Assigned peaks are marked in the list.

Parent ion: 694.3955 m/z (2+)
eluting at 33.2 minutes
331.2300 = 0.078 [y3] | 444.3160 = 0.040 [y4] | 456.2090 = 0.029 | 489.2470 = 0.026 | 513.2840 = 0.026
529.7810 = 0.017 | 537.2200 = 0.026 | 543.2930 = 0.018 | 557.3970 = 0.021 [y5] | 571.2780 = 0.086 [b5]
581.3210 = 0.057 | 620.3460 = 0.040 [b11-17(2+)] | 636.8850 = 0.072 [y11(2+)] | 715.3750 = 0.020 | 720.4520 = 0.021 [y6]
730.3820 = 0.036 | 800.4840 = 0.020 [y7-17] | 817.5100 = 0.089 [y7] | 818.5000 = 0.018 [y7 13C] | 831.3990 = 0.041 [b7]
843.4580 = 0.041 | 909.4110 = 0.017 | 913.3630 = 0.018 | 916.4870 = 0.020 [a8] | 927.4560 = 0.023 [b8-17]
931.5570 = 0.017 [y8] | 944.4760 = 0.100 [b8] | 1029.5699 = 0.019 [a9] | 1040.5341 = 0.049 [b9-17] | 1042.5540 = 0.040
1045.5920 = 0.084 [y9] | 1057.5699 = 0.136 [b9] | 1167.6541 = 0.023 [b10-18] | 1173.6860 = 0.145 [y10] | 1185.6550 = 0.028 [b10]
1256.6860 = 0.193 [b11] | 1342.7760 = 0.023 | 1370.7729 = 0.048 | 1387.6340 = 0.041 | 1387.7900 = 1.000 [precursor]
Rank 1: DVKNNPYLIKAL
Conf.: 99%
PTMs: none
Elemental formula: C64H106N16O18
Theoretical neutral mass: 1386.7871 Da
Intensity explained: 83%
Bonds covered: 11 of 11
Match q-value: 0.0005
Protein's organism: Homo sapiens
Order taken from the database: none

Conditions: The biological material was derived from Homo sapiens. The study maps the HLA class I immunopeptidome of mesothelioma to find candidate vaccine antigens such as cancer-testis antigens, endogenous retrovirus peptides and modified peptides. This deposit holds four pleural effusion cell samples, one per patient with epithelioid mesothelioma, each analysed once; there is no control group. Sample conditions: material: pleural effusion cells; clinical group: epithelioid malignant pleural mesothelioma; extract: HLA class I peptides (W6/32 immunoprecipitation). No digest: the peptides were measured without adding a protease. Instrument | Bruker Daltonics timsTOF series.